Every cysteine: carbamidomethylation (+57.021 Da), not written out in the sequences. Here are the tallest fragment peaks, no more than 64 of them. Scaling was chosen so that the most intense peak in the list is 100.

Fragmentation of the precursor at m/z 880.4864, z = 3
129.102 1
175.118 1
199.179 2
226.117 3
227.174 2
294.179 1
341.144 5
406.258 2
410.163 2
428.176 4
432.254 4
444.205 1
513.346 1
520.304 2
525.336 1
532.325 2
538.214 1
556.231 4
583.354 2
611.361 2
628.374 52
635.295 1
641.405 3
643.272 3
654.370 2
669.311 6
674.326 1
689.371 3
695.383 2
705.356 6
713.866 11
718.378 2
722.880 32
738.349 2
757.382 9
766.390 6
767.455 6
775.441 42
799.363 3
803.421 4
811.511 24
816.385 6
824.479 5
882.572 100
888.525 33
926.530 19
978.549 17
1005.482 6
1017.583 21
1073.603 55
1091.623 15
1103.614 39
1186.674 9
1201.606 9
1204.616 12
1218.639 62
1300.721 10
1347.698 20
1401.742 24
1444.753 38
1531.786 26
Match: KPLSVELGPGIM[Oxidation]TNIFDGIQRPLK - 0.99
Molecular formula: C119H199N31O34S | Calculated mass: 2638.4516 Da | Error: -5.4 ppm | Matched intensity: 26% | Protein match: H(+)-transporting two-sector ATPase (PPAR00522_LOCUS7494, A0A6U0VAK8) | Protein positions: 75-98 | Measured neutral mass: 2638.437 Da | Order not shown by the fragments: K1-V5, P9-G10, M12-T13, G18-I19, R21-K24
Annotated peaks: 129.102 [y1-18] | 406.258 [y7^2+] | 513.346 [y4] | 525.336 [b5] | 641.405 [y5] | 654.370 [b6] | 718.378 [b14-18^2+] | 766.390 [y13-17^2+] | 767.455 [b7] | 811.511 [y7] | 824.479 [b8] | 926.530 [y8] | 978.549 [b10] | 1073.603 [y9] | 1091.623 [b11] | 1186.674 [y10] | 1300.721 [y11] | 1531.786 [y13-17]

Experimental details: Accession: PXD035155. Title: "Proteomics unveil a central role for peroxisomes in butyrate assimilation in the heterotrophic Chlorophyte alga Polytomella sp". The biological material was derived from Polytomella sp. SAG 198.80. Sample details: strain: SAG 198.80; material: cells; medium: HAP medium with acetate (1 gC/L); time: exponential growth phase. Protease: trypsin. Instrument | Q Exactive HF.